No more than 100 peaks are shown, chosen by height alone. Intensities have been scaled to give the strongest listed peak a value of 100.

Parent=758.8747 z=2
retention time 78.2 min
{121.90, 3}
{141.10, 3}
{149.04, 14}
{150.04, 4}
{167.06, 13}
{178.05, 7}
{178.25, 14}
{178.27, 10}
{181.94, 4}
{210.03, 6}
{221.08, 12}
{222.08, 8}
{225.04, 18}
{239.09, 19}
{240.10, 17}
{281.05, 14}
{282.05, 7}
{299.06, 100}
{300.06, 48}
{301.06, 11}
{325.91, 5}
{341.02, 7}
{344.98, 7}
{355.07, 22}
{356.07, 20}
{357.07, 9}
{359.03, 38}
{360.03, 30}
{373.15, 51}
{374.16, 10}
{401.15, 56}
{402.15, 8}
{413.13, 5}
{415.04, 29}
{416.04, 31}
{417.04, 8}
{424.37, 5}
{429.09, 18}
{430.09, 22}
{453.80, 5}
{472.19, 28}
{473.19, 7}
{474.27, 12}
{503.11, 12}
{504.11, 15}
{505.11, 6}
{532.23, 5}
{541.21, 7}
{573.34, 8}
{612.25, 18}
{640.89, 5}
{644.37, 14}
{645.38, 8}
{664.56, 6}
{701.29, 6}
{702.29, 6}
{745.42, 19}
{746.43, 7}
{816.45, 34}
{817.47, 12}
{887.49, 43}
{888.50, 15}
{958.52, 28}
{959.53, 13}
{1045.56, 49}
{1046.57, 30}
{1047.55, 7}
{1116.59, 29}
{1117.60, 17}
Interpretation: C(pyrocam)SGIASAAATAVEVAR, 70%
Neutral mass: 1515.735 Da
Peaks accounted for: 474.27 (y4) | 573.34 (y5 +V) | 644.37 (y6 +A) | 745.42 (y7 +T) | 816.45 (y8 +A) | 887.49 (y9 +A) | 958.52 (y10 +A) | 1045.56 (y11 +S) | 1116.59 (y12 +A) | 401.15 (b4) | 472.19 (b5 +A) | 701.29 (b8 +SAA) | 541.21 (b6-H2O) | 612.25 (b7-H2O) | 373.15 (a4) | 374.16 (a4 iso1) | 402.15 (b4 iso1) | 473.19 (b5 iso1) | 746.43 (y7 iso1) | 888.50 (y9 iso1) | 959.53 (y10 iso1) | 1046.57 (y11 iso1) | 1117.60 (y12 iso1)

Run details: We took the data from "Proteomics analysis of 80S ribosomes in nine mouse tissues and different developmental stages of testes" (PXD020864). Organism(s): Mus musculus. 80S monosomes isolated; proteins extracted in urea buffer, trypsin digested, desalted on tC18 Sep-Pak; nanoLC (Easy-nLC 1200, PepMap C18 trap and 25 cm analytical column) coupled to Orbitrap Fusion Lumos. Conditions of this sample: material: liver; time: adult; extract: 80S ribosome (monosome) proteins. Digestion was done with trypsin. Instrument: Orbitrap Fusion Lumos; fragmentation: HCD.